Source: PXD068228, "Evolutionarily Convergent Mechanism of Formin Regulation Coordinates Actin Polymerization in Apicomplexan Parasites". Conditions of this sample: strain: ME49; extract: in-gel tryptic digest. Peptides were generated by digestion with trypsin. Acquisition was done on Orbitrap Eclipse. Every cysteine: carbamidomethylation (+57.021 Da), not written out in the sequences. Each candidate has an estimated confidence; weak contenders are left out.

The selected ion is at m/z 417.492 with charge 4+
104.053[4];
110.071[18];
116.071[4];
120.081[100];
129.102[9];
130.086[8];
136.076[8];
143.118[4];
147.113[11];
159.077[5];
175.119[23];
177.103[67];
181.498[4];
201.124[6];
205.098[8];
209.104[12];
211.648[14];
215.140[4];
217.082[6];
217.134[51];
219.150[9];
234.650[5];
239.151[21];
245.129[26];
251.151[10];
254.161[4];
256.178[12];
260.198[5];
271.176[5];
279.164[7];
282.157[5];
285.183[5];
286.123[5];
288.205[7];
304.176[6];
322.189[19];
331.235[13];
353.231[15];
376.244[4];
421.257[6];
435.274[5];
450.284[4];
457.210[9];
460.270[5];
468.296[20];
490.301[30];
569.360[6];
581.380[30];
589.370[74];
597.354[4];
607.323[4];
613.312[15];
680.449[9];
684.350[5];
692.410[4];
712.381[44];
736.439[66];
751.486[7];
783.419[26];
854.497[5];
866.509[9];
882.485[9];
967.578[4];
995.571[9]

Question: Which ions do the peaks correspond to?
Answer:
147.11	y1 +K
260.20	y2 +L
331.24	y3 +A
468.30	y4 +H
234.65	y4^2
581.38	y5 +L
680.45	y6 +V
751.49	y7 +A
376.24	y7^2
866.51	y8 +D
205.10	b2 +GF
460.27	b4 +VR
279.16	b5^2 +P
129.10	y1-18
130.09	y1-17
450.28	y4-18
995.57	y9-18
177.10	a2
322.19	internal LHA
353.23	internal VRP
421.26	internal AVLH
435.27	internal LHAL
457.21	internal PPFD
110.07	immonium H
120.08	immonium F

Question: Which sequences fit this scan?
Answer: GFVRPPFDAVLHALK
Confidence in the match: secure
Alternatives: none